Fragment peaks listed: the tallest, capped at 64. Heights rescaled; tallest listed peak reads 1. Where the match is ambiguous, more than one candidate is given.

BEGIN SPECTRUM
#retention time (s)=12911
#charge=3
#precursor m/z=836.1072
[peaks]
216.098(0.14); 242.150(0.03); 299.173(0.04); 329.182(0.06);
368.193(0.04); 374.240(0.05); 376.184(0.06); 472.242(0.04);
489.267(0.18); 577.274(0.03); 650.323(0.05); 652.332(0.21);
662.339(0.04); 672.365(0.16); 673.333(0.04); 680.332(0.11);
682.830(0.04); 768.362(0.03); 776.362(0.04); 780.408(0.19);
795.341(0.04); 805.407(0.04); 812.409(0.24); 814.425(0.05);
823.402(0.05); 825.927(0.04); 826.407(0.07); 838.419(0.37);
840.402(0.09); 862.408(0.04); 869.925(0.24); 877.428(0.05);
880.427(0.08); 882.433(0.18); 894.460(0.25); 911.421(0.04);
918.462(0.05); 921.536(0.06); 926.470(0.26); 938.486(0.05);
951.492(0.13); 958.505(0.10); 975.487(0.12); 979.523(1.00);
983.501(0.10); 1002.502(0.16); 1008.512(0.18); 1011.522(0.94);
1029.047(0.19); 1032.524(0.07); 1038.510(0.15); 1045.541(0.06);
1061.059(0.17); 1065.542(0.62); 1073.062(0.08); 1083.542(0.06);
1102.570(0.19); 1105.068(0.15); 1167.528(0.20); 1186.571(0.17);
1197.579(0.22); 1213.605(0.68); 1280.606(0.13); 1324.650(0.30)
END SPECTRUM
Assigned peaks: int(AAV) at 242.15; b_3 at 299.17; b_4-H2O at 368.19; y_3 at 374.24; y_4-NH3 at 472.24; y_4 at 489.27; y_15++ at 812.41; y_16++ at 869.93; y_17++ at 926.47; y_19-CH4SO++ at 979.52; y_19++ at 1011.52; y_20++ at 1061.06
Best candidate: LANSVGLIDAGYRGEIM[Oxidation]AAVDNIK
Match confidence: 0.90
Modified residues: oxidation on M17; Chemical formula: C108H180N30O36S; Monoisotopic mass: 2505.2897 Da; Precursor error: +4.0 ppm; Matched intensity: 32%; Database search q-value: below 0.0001; From protein: Deoxyuridine 5'-triphosphate nucleotidohydrolase (BN1205_022400, B6KK00); Taxon: Toxoplasma gondii
Probable co-eluting peptide: TNIQFGGLWYLNDK (2+), giving b_2 at 216.10; b_3 at 329.18; y_3 at 376.18; y_5 at 652.33; y_7 at 951.49; y_8 at 1008.51; y_9 at 1065.54

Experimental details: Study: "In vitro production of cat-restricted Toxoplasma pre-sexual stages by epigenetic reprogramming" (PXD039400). Species listed for the study: Homo sapiens and Toxoplasma gondii RH. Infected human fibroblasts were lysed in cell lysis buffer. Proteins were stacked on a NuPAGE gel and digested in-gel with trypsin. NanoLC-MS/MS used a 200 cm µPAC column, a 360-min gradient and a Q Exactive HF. Conditions of this sample: strain: RH AP2XII-1 mAID / AP2XI-2 mAID; material: infected human foreskin fibroblast cells; genotype: AP2XII-1 and AP2XI-2 conditional double knockdown (auxin-inducible degron); treatment: indole-3-acetic acid (AP2 depletion); time: 48 h; medium: DMEM with 10% fetal bovine serum. Proteins were subjected to digestion with trypsin. Instrument = Q Exactive HF.